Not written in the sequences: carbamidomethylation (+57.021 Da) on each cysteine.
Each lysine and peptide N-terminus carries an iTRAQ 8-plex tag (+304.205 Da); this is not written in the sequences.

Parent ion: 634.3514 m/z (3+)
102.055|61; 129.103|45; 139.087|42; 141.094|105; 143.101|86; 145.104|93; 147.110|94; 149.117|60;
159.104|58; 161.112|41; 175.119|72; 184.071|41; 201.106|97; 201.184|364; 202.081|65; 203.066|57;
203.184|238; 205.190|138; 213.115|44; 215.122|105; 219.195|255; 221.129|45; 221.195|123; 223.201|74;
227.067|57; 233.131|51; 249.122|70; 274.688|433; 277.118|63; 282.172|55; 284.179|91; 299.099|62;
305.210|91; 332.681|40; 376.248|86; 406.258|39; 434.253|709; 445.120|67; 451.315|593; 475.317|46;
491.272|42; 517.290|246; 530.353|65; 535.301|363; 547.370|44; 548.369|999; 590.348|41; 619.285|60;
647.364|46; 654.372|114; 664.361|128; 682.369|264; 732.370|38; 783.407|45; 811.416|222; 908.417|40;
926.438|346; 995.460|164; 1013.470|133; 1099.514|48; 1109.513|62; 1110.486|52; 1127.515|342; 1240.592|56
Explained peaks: 451.315 -> y1 +K; 548.369 -> y2 +P; 274.688 -> y2²⁺; 434.253 -> b1 +E; 535.301 -> b2 +T; 682.369 -> b3 +F; 811.416 -> b4 +E; 926.438 -> b5 +D; 1013.470 -> b6 +S; 1127.515 -> b7 +N; 1240.592 -> b8 +L; 530.353 -> y2-H2O; 517.290 -> b2-H2O; 664.361 -> b3-H2O; 995.460 -> b6-H2O; 1110.486 -> b7-NH3; 406.258 -> a1; 654.372 -> a3; 783.407 -> a4; 1099.514 -> a7; 184.071 -> int SN-H2O; 202.081 -> int SN; 203.066 -> int DS; 221.129 -> int TF-CO; 249.122 -> int TF; 277.118 -> int FE; 102.055 -> immonium E; 305.210 -> intact tag
Top candidate: ETFEDSNLLPK - very high
Formula: C71[13C]14H137N19[15N]2O27 | Monoisotopic mass: 1900.0403 Da | Explained intensity: 66% | Cleavages seen: 10 of 10 | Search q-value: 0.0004 | Source protein: Asparagine synthetase [glutamine-hydrolyzing] (Asns, P49088) | Measured neutral mass: 1900.032 Da

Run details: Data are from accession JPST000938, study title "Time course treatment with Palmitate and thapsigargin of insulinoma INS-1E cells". Sample origin: Rattus rattus. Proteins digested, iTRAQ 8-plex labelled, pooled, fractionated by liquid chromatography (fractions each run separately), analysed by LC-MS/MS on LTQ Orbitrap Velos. The sample: material: INS-1E insulinoma cells; strain: INS-1E. Peptides were produced with trypsin as the protease. Fragmentation by HCD; spectra measured on LTQ Orbitrap Velos.